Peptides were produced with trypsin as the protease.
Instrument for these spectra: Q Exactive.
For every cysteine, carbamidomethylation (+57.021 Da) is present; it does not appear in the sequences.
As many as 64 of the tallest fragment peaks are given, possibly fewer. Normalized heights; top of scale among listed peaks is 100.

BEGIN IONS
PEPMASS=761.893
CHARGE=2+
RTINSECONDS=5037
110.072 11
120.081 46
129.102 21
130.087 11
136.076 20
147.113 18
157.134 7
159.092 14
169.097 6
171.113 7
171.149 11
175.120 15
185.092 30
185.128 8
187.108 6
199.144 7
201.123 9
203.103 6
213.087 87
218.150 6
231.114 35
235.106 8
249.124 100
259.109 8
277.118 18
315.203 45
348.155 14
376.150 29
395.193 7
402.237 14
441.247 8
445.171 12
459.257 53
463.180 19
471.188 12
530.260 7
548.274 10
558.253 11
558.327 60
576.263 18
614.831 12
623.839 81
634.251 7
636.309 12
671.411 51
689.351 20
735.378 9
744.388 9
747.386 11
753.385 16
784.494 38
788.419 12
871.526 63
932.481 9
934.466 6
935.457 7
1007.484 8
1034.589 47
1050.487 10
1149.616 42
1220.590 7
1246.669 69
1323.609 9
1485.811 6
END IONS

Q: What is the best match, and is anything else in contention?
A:
  EFPDYSLIVGSPAK (very high)

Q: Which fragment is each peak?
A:
| m/z | ion |
|---|---|
| 120.081 | F immonium |
| 129.102 | y1-18 |
| 130.087 | y1-17 |
| 136.076 | Y immonium |
| 147.113 | y1 |
| 169.097 | PA internal |
| 185.092 | SP internal |
| 201.123 | y2-17 |
| 213.087 | PD internal |
| 218.150 | y2 |
| 249.124 | a2 |
| 259.109 | b2-18 |
| 277.118 | b2 |
| 315.203 | y3 |
| 376.150 | PDY internal |
| 402.237 | y4 |
| 441.247 | y5-18 |
| 459.257 | y5 |
| 463.180 | PDYS internal |
| 471.188 | b4-18 |
| 558.327 | y6 |
| 576.263 | PDYSL internal |
| 614.831 | y12-18^2+ |
| 623.839 | y12^2+ |
| 634.251 | b5-18 |
| 671.411 | y7 |
| 689.351 | PDYSLI internal |
| 753.385 | precursor-17^2+ |
| 784.494 | y8 |
| 871.526 | y9 |
| 1034.589 | y10 |
| 1149.616 | y11 |
| 1246.669 | y12 |